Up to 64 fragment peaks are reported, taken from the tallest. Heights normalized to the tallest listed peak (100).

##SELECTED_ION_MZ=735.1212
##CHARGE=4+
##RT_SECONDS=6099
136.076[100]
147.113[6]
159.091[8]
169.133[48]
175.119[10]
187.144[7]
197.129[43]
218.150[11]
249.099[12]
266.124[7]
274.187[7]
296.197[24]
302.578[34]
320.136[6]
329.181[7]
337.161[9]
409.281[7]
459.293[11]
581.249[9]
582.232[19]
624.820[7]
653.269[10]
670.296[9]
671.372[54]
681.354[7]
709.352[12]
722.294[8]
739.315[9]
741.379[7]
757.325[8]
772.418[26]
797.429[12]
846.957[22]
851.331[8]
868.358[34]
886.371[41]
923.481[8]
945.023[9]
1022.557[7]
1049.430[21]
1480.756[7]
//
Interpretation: QHAFDASEYPVVITLEDHLTPDLQAK, 0.99
Modifications: none; Error: +0.0 ppm; Explained intensity: 85%; Cleavages seen: 15 of 25; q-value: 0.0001; Species: Cajanus cajan; Measured neutral mass: 2936.456 Da
Peaks accounted for: Imm-Y 136.076, y1 147.113, PV-CO internal 169.133, PV internal 197.129, y2 218.150, b2-NH3 249.099, b2 266.124, PVV internal 296.197, b3-NH3 320.136, y3-NH3 329.181, b3 337.161, PVVI internal 409.281, y4 459.293, b5-H2O 581.249, b5-NH3 582.232, y11-H2O 2+ 624.820, b6-NH3 653.269, b6 670.296, y6 671.372, y12-H2O 2+ 681.354, b7-H2O 739.315, b7 757.325, y7 772.418, y14 2+ 797.429, y15 2+ 846.957, b8-H2O 868.358, b8 886.371, y17 2+ 945.023, y9 1022.557, b9 1049.430, y13 1480.756

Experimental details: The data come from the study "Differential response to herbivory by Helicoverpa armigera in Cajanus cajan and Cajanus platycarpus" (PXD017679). Sample species: Cajanus cajan. Conditions of this sample: material: leaf. Peptides were generated by digestion with trypsin. Tandem mass spectra were obtained on Q Exactive HF.